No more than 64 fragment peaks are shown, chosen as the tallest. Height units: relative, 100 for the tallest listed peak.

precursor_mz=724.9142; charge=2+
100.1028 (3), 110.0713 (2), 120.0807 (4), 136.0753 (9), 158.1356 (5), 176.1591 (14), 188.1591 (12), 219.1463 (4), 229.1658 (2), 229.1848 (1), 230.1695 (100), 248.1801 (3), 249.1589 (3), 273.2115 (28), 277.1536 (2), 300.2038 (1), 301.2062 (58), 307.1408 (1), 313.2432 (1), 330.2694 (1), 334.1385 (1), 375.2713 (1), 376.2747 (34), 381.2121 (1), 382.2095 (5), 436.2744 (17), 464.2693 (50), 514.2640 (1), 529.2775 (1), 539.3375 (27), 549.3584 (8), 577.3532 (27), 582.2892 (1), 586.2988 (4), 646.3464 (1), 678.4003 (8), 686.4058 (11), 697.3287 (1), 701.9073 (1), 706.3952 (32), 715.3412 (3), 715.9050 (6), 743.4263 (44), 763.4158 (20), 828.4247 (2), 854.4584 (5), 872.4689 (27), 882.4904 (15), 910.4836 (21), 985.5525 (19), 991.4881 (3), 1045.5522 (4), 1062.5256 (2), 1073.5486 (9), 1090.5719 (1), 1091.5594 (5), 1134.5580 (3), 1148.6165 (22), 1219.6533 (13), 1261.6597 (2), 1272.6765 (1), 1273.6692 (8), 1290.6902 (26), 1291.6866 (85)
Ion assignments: 376.2747 -> y1 +K[+229.1629]; 539.3375 -> y2 +Y; 686.4058 -> y3 +F; 743.4263 -> y4 +G; 872.4689 -> y5 +E; 985.5525 -> y6 +L; 1148.6165 -> y7 +Y; 301.2062 -> b1 +[+229.1629]-A; 464.2693 -> b2 +Y; 577.3532 -> b3 +L; 706.3952 -> b4 +E; 763.4158 -> b5 +G; 910.4836 -> b6 +F; 1073.5486 -> b7 +Y; 854.4584 -> y5-H2O; 273.2115 -> a1; 436.2744 -> a2; 549.3584 -> a3; 678.4003 -> a4; 882.4904 -> a6; 1045.5522 -> a7; 715.9050 -> parent-H2O^2; 249.1589 -> internal YL-CO; 277.1536 -> internal YL; 334.1385 -> internal EGF; 120.0807 -> immonium F; 136.0753 -> immonium Y; 230.1695 -> intact tag
Suggested sequence: [+229.1629]-AYLEGFYK[+229.1629] (high, 99%)
Modified residues: a TMT 6/10/11-plex tag on the N-terminus and a TMT 6/10/11-plex tag on K8
Elemental formula: C65[13C]8H107N11[15N]2O17
Calculated mass: 1447.8117 Da
Measured neutral mass: 1447.814 Da
Order taken from the database: none

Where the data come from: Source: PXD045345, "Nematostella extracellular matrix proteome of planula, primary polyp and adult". The sample is from Nematostella vectensis. The sample: material: decellularized mesoglea (extracellular matrix). Cleavage enzyme: trypsin. Spectra from Q Exactive.